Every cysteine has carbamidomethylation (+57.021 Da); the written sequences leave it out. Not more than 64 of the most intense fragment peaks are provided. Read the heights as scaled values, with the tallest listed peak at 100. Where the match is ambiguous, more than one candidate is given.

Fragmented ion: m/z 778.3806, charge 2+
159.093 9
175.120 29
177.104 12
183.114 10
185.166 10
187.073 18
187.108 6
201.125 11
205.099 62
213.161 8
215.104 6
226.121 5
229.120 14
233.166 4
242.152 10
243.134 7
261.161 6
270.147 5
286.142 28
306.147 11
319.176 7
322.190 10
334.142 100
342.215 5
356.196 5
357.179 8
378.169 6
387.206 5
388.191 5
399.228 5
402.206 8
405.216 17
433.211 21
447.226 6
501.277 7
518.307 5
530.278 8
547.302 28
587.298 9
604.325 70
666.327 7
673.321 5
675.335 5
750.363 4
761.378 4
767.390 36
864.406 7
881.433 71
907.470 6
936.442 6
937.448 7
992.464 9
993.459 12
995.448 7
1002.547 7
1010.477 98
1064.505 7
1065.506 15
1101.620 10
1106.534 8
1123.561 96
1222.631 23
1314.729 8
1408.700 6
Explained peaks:
  175.120 y_1+ +R
  322.190 y_2+ +F
  547.302 y_4+ +PQ
  604.325 y_5+ +G
  767.390 y_6+ +Y
  881.433 y_7+ +N
  1010.477 y_8+ +E
  1123.561 y_9+ +L
  1222.631 y_10+ +V
  1408.700 y_12+ +GE
  205.099 b_2+ +FG
  334.142 b_3+ +E
  433.211 b_4+ +V
  675.335 b_6+ +LE
  1106.534 b_10+
  530.278 y_4-NH3+
  587.298 y_5-NH3+
  750.363 y_6-NH3+
  864.406 y_7-NH3+
  992.464 y_8-H2O+
  993.459 y_8-NH3+
  177.104 a_2+
  306.147 a_3+
  405.216 a_4+
  185.166 internal VL-CO
  187.073 internal GE
  201.125 internal EV-CO
  213.161 internal VL
  226.121 internal PQ
  229.120 internal EV
  243.134 internal LE
  286.142 internal GEV
  357.179 internal LEN
  399.228 internal GEVL
Proposed peptide: FGEVLENYGPQFR
Reliability: 90%
PTMs: none
Chemical formula: C72H102N18O21
Monoisotopic mass: 1554.7467 Da
Intensity explained: 81%
Bonds covered: 12 of 12
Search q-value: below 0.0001
Species: Bombyx mori
Measured neutral mass: 1554.747 Da
Stretches of unproven order: none

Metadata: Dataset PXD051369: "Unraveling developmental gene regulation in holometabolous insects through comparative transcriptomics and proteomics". Species of origin: Bombyx mori. Proteins were cut into peptides with trypsin. Fragmentation by HCD; spectra measured on Orbitrap Exploris 480.